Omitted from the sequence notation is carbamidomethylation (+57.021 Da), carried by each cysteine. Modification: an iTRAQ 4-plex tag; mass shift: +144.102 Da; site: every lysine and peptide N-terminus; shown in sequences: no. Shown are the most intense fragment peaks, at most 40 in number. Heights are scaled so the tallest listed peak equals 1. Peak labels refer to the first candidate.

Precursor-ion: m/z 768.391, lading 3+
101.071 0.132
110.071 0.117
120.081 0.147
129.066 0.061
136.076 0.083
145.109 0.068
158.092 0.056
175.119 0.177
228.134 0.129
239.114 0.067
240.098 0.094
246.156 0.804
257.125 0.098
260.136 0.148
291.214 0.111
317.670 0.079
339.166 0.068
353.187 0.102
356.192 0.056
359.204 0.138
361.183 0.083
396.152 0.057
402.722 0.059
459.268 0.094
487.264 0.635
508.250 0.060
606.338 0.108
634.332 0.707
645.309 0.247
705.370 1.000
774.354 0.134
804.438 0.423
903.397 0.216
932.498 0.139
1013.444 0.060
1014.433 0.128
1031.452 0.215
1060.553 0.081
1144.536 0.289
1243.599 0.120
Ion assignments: y1 = 175.119, y2 = 246.156, y3 = 361.183, y4 = 508.250, y5 = 645.309, y6 = 774.354, y7 = 903.397, y8 = 1031.452, y9 = 1144.536, y10 = 1243.599, b1 = 260.136, b2 = 359.204, b3 = 487.264, b4 = 634.332, b5 = 705.370, b6 = 804.438, b7 = 932.498, b8 = 1060.553, y1-NH3 = 158.092, y8-H2O = 1013.444, y8-NH3 = 1014.433, a3 = 459.268, a4 = 606.338, int VQ = 228.134, int QQ = 257.125, int VQQ = 356.192, int EEH = 396.152, Imm-Q = 101.071, Imm-H = 110.071, Imm-F = 120.081, cleaved tag = 145.109
Candidates, best first:
- DVQFAVQQVLQEEHFDAR (near certain)
Modifications: only the fixed ones
Intensity explained: 90%
Backbone bonds with an ion: 17 of 17
Taxon: Mus musculus

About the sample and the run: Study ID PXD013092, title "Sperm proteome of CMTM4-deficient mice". The specimen is from Mus musculus. Recorded for this sample: material: sperm; itraq mix: Cmtm4 knockout and wild type. The protease here was trypsin. Instrument of acquisition: Q Exactive.